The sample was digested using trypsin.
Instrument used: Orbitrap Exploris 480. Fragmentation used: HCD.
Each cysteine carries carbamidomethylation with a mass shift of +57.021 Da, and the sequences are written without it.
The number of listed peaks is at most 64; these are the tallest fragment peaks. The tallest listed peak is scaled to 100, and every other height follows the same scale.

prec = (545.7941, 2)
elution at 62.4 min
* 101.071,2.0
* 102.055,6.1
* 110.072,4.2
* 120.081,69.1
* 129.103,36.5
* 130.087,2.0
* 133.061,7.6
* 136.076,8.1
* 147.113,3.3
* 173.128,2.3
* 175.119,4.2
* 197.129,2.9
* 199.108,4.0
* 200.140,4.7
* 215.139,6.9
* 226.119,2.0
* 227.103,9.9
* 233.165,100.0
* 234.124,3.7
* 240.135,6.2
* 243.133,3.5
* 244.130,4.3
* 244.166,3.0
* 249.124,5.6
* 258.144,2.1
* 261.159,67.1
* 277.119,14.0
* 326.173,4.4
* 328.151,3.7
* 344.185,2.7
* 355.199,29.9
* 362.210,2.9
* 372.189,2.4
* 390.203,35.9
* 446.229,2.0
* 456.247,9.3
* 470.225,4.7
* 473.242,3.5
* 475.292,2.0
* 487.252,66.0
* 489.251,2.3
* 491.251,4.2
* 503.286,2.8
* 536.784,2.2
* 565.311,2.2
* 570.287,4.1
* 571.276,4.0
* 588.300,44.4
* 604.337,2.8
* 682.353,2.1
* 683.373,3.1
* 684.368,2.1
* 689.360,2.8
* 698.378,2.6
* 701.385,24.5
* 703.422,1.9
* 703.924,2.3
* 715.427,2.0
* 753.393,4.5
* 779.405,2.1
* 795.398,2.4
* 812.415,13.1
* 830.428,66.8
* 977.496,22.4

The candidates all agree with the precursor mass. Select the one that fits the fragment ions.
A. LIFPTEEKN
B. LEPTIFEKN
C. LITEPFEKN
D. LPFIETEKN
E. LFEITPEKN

E, namely LFEITPEKN. The b and y ion matches total 7 for A, 8 for B, 7 for C, 8 for D and 12 for E.

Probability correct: 99%
Peak identities: 233.165 (a2); 120.081 (imm F); 261.159 (b2); 830.428 (b7); 487.252 (y4); 588.300 (y5); 390.203 (b3); 355.199 (int. PEK); 701.385 (b6); 977.496 (y8); 277.119 (int. FE); 812.415 (b7-H2O); 227.103 (int. PE); 456.247 (int. TPEK); 133.061 (y1); 215.139 (int. IT); 240.135 (int. EK-H2O); 102.055 (imm E); 249.124 (int. FE-CO); 470.225 (y4-NH3); 326.173 (int. EIT-H2O); 244.130 (y4^2+); 491.251 (int. FEIT); 570.287 (y5-H2O); 199.108 (int. TP); 571.276 (y5-NH3); 328.151 (int. TPE); 243.133 (int. EI); 683.373 (b6-H2O); 197.129 (int. IT-H2O); 362.210 (a3); 604.337 (b5); 503.286 (b4); 344.185 (int. EIT); 372.189 (b3-H2O); 489.251 (y8^2+); 536.784 (p-H2O^2+); 258.144 (int. EK); 475.292 (a4)